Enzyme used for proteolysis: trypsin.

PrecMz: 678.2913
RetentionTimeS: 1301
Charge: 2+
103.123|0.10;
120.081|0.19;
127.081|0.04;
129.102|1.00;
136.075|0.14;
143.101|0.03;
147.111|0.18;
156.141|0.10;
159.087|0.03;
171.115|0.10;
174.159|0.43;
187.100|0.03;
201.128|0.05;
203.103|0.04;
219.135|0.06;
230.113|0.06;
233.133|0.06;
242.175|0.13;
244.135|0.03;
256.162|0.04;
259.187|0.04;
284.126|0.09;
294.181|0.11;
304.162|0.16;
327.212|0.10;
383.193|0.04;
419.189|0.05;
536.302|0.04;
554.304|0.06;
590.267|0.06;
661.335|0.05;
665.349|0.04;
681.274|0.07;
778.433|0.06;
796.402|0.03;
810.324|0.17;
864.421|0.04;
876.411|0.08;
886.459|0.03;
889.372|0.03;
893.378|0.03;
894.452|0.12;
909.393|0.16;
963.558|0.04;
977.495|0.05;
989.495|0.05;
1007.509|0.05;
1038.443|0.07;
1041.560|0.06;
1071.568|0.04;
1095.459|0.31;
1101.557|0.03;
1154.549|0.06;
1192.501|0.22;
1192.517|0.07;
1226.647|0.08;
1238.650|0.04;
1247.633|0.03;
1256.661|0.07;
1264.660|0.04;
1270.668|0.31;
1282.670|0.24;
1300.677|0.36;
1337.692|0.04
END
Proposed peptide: YPGEVEFDDER
Certainty: almost certain
PTMs: none; Explained intensity: 23%; Bonds covered: 8 of 10; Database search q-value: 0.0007; Precursor neutral mass: 1354.568 Da; Residues whose order the peaks leave open: F7-D8, E10-R11
Matched peaks: 1095.459 -> y9, 120.081 -> imm. F, 810.324 -> y6, 909.393 -> y7, 304.162 -> y2, 136.075 -> imm. Y, 284.126 -> internal-PGE, 1038.443 -> y8, 681.274 -> y5, 1192.517 -> y10, 419.189 -> y3, 383.193 -> internal-PGEV